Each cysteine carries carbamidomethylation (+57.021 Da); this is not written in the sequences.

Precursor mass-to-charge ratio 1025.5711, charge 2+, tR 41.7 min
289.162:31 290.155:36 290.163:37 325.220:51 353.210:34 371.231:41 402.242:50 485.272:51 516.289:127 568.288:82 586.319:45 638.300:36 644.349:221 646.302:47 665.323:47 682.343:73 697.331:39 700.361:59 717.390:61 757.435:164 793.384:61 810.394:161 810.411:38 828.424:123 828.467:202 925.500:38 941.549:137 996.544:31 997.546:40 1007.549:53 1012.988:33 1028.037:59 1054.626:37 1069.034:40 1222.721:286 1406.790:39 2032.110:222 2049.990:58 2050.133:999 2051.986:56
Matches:
1. ALSVNTNQPALIALQNLNR - 0.99
Elemental formula: C88H152N28O28
Calculated monoisotopic mass: 2049.1331 Da
Precursor error: -2.7 ppm
Explained intensity: 67%
Bonds covered: 13 of 18
Protein match: Flagellin FljJ (fljJ, P02969)
Position in protein: 2-20
Organism: Caulobacter vibrioides
Measured neutral mass: 2049.128 Da
Order not shown by the fragments: A1-V4, P9-A10, N18-R19
Fragment annotation: 289.16 (y2) | 402.24 (y3) | 516.29 (y4) | 644.35 (y5) | 757.44 (y6) | 828.47 (y7) | 941.55 (y8) | 1054.63 (y9) | 1222.72 (y11) | 371.23 (b4) | 485.27 (b5) | 586.32 (b6) | 700.36 (b7) | 828.42 (b8) | 1406.79 (b14) | 682.34 (b7-H2O) | 810.41 (b8-H2O) | 2050.13 (precursor)

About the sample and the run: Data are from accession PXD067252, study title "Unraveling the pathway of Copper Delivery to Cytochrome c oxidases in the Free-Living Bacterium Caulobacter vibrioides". Biological source: Caulobacter vibrioides NA1000. Conditions of this sample: strain: NA1000; material: whole cells. Digestion enzyme: trypsin. Note that the instrument was timsTOF Pro.